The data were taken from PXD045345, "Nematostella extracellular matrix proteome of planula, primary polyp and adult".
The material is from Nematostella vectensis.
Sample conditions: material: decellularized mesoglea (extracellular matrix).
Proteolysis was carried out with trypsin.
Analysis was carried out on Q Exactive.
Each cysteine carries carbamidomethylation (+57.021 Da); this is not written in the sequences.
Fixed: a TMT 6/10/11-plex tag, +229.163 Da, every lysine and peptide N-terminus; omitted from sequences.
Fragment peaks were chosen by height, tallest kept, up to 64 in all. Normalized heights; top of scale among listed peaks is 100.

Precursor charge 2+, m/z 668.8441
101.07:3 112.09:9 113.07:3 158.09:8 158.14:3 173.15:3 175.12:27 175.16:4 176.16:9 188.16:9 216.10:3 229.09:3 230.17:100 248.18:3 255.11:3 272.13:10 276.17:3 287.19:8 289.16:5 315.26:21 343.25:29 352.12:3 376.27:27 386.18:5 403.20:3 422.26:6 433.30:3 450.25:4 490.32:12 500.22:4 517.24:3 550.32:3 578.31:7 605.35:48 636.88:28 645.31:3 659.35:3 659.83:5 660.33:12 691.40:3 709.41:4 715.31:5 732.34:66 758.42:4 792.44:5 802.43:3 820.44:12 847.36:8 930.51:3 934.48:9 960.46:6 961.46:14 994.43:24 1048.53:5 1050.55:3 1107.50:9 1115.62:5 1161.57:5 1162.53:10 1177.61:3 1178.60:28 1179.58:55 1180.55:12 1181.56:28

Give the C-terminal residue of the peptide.
That is arginine (R).

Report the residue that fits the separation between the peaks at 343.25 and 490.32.
Subtraction gives 147.07, which matches the residue mass of phenylalanine (F) (147.07).

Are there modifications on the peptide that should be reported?
Nope.

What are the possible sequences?
LFDSQNNNR, probability 0.99

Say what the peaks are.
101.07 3 immonium Q
112.09 9 immonium R-NH3
113.07 3 ?
158.09 8 y1-NH3+
158.14 3 ?
173.15 3 ?
175.12 27 y1+
175.16 4 ?
176.16 9 ?
188.16 9 ?
216.10 3 internal SQ
229.09 3 internal NN
230.17 100 cleaved tag
248.18 3 ?
255.11 3 ?
272.13 10 y2-NH3+
276.17 3 ?
287.19 8 ?
289.16 5 y2+
315.26 21 a1+
343.25 29 b1+
352.12 3 ?
376.27 27 ?
386.18 5 y3-NH3+
403.20 3 y3+
422.26 6 ?
433.30 3 ?
450.25 4 ?
490.32 12 b2+
500.22 4 y4-NH3+
517.24 3 y4+
550.32 3 ?
578.31 7 ?
605.35 48 b3+
636.88 28 ?
645.31 3 y5+
659.35 3 ?
659.83 5 prec-H2O++
660.33 12 prec-NH3++
691.40 3 ?
709.41 4 ?
715.31 5 y6-NH3+
732.34 66 y6+
758.42 4 ?
792.44 5 a5+
802.43 3 b5-H2O+
820.44 12 b5+
847.36 8 y7+
930.51 3 ?
934.48 9 b6+
960.46 6 ?
961.46 14 ?
994.43 24 y8+
1048.53 5 b7+
1050.55 3 ?
1107.50 9 ?
1115.62 5 ?
1161.57 5 ?
1162.53 10 ?
1177.61 3 ?
1178.60 28 ?
1179.58 55 ?
1180.55 12 ?
1181.56 28 ?